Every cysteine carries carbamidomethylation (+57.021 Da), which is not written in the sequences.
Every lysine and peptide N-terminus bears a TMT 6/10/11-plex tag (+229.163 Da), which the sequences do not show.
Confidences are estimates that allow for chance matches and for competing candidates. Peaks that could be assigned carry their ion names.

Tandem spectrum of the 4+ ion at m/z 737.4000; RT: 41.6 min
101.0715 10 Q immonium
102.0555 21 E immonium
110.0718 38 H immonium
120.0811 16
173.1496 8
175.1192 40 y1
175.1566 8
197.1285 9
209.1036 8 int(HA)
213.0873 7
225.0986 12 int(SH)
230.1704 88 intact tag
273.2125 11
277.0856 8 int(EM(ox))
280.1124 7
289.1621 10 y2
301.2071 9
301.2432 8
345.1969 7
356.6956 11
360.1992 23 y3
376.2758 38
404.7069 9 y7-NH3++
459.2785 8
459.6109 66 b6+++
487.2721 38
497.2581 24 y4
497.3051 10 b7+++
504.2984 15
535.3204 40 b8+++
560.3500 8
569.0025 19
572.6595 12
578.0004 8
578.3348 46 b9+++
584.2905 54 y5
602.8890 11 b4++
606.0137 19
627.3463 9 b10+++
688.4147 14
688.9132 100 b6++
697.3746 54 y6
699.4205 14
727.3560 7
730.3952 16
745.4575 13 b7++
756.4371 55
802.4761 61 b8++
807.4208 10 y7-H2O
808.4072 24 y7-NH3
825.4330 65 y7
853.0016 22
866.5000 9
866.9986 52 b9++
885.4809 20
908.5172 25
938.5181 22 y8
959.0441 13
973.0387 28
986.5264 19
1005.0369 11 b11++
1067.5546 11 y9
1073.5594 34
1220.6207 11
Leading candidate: KKMEGDLNEM(ox)EIQLSHANR (99%)
PTMs: oxidation on M10; Elemental formula: C116[13C]12H215N32[15N]3O39S2; Monoisotopic mass: 2945.5671 Da; Precursor error: +1.3 ppm; Intensity explained: 63%; Bonds covered: 14 of 18; Measured neutral mass: 2945.571 Da; Stretches of unproven order: K1-E4, G5-D6

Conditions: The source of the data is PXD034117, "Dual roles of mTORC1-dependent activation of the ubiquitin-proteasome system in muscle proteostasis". This sample is of Mus musculus origin. Sample details: material: skeletal muscle. Enzymatic digestion was performed using trypsin. Instrument for these spectra: Q Exactive HF.